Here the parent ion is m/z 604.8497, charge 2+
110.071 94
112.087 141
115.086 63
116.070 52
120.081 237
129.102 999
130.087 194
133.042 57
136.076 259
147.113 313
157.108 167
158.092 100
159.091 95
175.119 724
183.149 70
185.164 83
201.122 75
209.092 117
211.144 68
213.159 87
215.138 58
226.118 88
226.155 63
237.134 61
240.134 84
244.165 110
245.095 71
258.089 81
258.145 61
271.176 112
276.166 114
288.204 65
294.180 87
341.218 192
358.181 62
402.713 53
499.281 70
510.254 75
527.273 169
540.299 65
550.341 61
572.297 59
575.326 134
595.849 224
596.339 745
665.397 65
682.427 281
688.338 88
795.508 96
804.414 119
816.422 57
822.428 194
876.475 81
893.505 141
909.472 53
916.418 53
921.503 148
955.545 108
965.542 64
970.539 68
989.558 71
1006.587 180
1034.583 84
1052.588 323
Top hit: RPC(cam)LPPTVLR (near certain, 99%)
PTMs: carbamidomethylation on C3
Elemental formula: C53H93N17O13S
Mass error: -0.9 ppm
Explained intensity: 54%
Precursor neutral mass: 1207.685 Da
Fragment matches:
- 112.087: immonium R-17
- 133.042: immonium C(cam)
- 157.108: y1-18
- 158.092: y1-17
- 175.119: y1
- 183.149: internal-LP-28
- 185.164: internal-VL-28
- 201.122: internal-TV
- 211.144: internal-LP
- 213.159: internal-VL
- 237.134: b2-17
- 258.089: internal-PC(cam)
- 271.176: y2-17
- 288.204: y2
- 402.713: b7-18^2
- 499.281: a4
- 510.254: b4-17
- 527.273: b4
- 595.849: p-18^2
- 596.339: p-17^2
- 665.397: y6-17
- 682.427: y6
- 795.508: y7
- 804.414: b7-18
- 822.428: b7
- 893.505: a8
- 921.503: b8
- 955.545: y8
- 1006.587: a9
- 1034.583: b9
- 1052.588: y9

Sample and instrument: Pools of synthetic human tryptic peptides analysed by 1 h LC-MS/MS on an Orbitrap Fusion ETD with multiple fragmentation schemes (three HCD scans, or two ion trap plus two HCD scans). Conditions of this sample: run type: standard. Fragmentation was done with HCD. Origin: chemical peptide synthesis.